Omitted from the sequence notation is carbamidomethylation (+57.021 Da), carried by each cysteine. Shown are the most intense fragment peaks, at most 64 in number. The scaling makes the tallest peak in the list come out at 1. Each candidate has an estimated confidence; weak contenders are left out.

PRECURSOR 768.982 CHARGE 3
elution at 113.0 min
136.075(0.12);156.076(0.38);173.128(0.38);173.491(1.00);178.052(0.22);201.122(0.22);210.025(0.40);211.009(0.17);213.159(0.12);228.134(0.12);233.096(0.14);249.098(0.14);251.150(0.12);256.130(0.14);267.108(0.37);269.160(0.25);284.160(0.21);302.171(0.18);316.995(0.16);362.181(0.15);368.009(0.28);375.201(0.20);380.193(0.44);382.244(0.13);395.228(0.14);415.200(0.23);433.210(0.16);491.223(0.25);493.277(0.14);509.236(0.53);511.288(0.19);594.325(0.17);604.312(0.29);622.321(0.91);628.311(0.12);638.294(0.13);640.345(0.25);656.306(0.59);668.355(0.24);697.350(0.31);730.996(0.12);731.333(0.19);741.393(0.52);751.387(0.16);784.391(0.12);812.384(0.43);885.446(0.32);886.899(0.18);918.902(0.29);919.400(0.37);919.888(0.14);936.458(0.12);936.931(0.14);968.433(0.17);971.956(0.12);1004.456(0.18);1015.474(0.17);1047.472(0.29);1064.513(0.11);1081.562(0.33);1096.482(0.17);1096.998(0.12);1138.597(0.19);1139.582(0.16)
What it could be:
1) SLTMVEDNEDDDEDGEELLH - 90%
Share of listed intensity explained: 27%
Cleavages seen: 9 of 19
Neutral mass: 2303.924 Da
Termini: one end was not made by the enzyme
Peaks accounted for:
136.075(0.12) = unassigned;156.076(0.38) = y1+;173.128(0.38) = a2+;173.491(1.00) = unassigned;178.052(0.22) = unassigned;201.122(0.22) = b2+;210.025(0.40) = unassigned;211.009(0.17) = unassigned;213.159(0.12) = unassigned;228.134(0.12) = unassigned;233.096(0.14) = unassigned;249.098(0.14) = unassigned;251.150(0.12) = y2-H2O+;256.130(0.14) = unassigned;267.108(0.37) = unassigned;269.160(0.25) = y2+;284.160(0.21) = b3-H2O+;302.171(0.18) = b3+;316.995(0.16) = unassigned;362.181(0.15) = unassigned;368.009(0.28) = unassigned;375.201(0.20) = unassigned;380.193(0.44) = unassigned;382.244(0.13) = y3+;395.228(0.14) = unassigned;415.200(0.23) = b4-H2O+;433.210(0.16) = b4+;491.223(0.25) = unassigned;493.277(0.14) = y4-H2O+;509.236(0.53) = unassigned;511.288(0.19) = y4+;594.325(0.17) = unassigned;604.312(0.29) = unassigned;622.321(0.91) = y5-H2O+;628.311(0.12) = unassigned;638.294(0.13) = unassigned;640.345(0.25) = unassigned;656.306(0.59) = unassigned;668.355(0.24) = unassigned;697.350(0.31) = y6+;730.996(0.12) = unassigned;731.333(0.19) = unassigned;741.393(0.52) = unassigned;751.387(0.16) = unassigned;784.391(0.12) = unassigned;812.384(0.43) = y7+;885.446(0.32) = unassigned;886.899(0.18) = unassigned;918.902(0.29) = unassigned;919.400(0.37) = unassigned;919.888(0.14) = unassigned;936.458(0.12) = unassigned;936.931(0.14) = unassigned;968.433(0.17) = unassigned;971.956(0.12) = unassigned;1004.456(0.18) = unassigned;1015.474(0.17) = unassigned;1047.472(0.29) = unassigned;1064.513(0.11) = unassigned;1081.562(0.33) = unassigned;1096.482(0.17) = unassigned;1096.998(0.12) = unassigned;1138.597(0.19) = unassigned;1139.582(0.16) = unassigned

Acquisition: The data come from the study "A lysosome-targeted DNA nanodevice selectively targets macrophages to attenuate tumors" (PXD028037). Sample species: Mus musculus. Proteins were subjected to digestion with trypsin. Fragment spectra were generated by HCD and measured on Orbitrap Fusion Lumos.